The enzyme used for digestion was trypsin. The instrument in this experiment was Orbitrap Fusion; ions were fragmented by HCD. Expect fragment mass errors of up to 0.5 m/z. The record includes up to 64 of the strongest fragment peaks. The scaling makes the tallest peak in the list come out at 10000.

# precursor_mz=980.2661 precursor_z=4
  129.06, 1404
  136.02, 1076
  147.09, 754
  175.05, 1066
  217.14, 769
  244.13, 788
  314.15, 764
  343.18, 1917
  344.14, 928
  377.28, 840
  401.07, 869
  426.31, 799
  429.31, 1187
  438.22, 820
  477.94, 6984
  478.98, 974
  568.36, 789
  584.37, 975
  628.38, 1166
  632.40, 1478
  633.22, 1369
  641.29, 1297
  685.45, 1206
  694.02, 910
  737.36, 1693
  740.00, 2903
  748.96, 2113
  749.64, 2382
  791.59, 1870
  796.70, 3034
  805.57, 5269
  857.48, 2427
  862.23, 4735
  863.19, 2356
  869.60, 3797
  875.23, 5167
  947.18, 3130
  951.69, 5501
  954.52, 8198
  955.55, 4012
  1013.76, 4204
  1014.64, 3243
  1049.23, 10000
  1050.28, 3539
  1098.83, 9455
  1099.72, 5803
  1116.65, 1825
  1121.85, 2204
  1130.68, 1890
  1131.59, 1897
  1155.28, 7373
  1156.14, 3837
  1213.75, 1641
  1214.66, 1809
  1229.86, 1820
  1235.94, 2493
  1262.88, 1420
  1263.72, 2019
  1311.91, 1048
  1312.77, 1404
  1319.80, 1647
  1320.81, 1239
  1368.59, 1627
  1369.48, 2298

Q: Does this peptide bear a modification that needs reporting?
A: No modification to report.

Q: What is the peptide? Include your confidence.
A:
1. KDVPPSINTTNIDTLLVATDQTERIVEPPENIQEK (near certain)

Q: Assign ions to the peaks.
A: y1-H2O 129.06 | y1 147.09 | b2 244.13 | b3 343.18 | b8++ 426.31 | y7++ 429.31 | y8++ 477.94 | b11++ 584.37 | b12++ 641.29 | b7 737.36 | b14++ 748.96 | b15++ 805.57 | y7 857.48 | b16++ 862.23 | b24+++ 875.23 | b18++ 947.18 | y8 954.52 | y8 isotope 955.55 | y17++ 1013.76 | y18++ 1049.23 | y19++ 1098.83 | y20++ 1155.28 | b12-NH3 1263.72 | y23++ 1319.80 | b25++ 1368.59

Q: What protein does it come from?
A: CCR4-NOT transcription complex subunit 1 (Cnot1, Q6ZQ08), residues 1063 to 1097.